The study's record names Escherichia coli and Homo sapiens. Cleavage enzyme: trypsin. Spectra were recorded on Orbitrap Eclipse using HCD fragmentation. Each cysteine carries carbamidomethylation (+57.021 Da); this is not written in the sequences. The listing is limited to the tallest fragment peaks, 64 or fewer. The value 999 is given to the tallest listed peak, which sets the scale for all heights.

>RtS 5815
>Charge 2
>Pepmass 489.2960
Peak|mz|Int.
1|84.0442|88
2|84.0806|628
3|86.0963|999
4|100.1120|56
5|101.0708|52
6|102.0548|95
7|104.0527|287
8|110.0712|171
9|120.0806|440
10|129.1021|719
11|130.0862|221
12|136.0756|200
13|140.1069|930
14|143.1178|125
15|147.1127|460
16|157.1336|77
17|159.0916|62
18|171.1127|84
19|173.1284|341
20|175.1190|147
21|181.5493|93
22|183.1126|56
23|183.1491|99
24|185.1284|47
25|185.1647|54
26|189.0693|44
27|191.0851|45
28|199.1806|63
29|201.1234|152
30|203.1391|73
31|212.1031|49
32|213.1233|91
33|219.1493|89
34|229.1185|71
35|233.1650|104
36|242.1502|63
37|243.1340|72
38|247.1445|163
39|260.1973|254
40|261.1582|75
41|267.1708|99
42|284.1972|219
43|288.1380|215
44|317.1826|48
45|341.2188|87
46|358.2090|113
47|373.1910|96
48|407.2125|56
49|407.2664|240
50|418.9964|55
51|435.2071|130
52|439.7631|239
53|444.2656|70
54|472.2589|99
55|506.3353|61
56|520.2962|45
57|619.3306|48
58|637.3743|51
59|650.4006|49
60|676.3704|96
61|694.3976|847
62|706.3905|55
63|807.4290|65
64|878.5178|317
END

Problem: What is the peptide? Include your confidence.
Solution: VK(+56.03)GMVFLK - 0.90

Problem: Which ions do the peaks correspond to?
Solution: imm L/I at 86.0963, y6 at 694.3976, y1-H2O at 129.1021, imm K-NH3 at 84.0806, y1 at 147.1127, imm F at 120.0806, y7 at 878.5178, imm M at 104.0527, y2 at 260.1973, y3 at 407.2664, y7^2 at 439.7631, y1-NH3 at 130.0862, b2 at 284.1972, int(GMV) at 288.1380, int(VF) at 247.1445, int(GMVF) at 435.2071, int(FL-CO) at 233.1650, b4 at 472.2589, b2-NH3 at 267.1708, int(K(+56.03)GM) at 373.1910, int(VF-CO) at 219.1493, b3 at 341.2188, int(FL) at 261.1582, a4 at 444.2656, int(K(+56.03)G) at 242.1502, y4 at 506.3353, y5 at 637.3743, int(GM) at 189.0693

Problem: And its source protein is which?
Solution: Nucleolar RNA helicase 2 (DDX21, Q9NR30, Homo sapiens), residues 669 to 676.

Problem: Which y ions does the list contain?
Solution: y1, y2, y3, y4, y5, y6 and y7.

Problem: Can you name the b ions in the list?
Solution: b2, b3 and b4.